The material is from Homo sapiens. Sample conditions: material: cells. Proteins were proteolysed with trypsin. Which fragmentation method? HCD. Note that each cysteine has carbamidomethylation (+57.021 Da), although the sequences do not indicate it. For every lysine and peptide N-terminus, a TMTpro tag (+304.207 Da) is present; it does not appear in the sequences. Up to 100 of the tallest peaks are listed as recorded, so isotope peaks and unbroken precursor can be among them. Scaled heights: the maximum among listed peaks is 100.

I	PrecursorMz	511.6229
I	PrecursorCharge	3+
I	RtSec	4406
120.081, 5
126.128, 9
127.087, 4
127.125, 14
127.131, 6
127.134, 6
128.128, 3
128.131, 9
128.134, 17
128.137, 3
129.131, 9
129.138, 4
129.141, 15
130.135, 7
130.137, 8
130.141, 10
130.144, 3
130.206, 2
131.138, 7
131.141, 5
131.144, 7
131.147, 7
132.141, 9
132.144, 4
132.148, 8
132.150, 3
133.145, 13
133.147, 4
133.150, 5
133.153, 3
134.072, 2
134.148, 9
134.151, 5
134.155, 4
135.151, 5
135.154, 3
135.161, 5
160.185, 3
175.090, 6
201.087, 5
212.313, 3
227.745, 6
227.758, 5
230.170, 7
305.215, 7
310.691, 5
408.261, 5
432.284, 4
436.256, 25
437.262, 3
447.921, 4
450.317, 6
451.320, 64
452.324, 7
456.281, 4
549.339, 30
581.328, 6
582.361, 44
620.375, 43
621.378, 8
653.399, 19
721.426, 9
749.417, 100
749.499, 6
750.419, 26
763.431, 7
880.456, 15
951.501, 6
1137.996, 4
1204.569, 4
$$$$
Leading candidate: MLAEMAMK (99%)
Mods: only the fixed ones; Mass error: +3.1 ppm; Matched intensity: 87%; Organism: Homo sapiens; Precursor neutral mass: 1531.847 Da; Peptide ends: one end was not made by the enzyme; Residues whose order the peaks leave open: none
Ion assignments: 451.320 y1 | 582.361 y2 | 653.399 y3 | 436.256 b1 | 549.339 b2 | 620.375 b3 | 749.417 b4 | 880.456 b5 | 951.501 b6 | 408.261 a1 | 721.426 a4 | 201.087 AE internal | 305.215 intact tag | 126.128 reporter ion | 127.125 reporter ion | 127.131 reporter ion | 127.134 reporter ion | 128.128 reporter ion | 128.131 reporter ion | 128.134 reporter ion | 128.137 reporter ion | 129.131 reporter ion | 129.138 reporter ion | 129.141 reporter ion | 130.135 reporter ion | 130.137 reporter ion | 130.141 reporter ion | 130.144 reporter ion | 131.138 reporter ion | 131.141 reporter ion | 131.144 reporter ion | 131.147 reporter ion | 132.141 reporter ion | 132.144 reporter ion | 132.148 reporter ion | 132.150 reporter ion | 133.145 reporter ion | 133.147 reporter ion | 133.150 reporter ion | 133.153 reporter ion | 134.148 reporter ion | 134.151 reporter ion | 134.155 reporter ion | 135.151 reporter ion | 135.154 reporter ion | 135.161 reporter ion | 437.262 b1 iso1 | 452.324 y1 iso1 | 621.378 b3 iso1 | 750.419 b4 iso1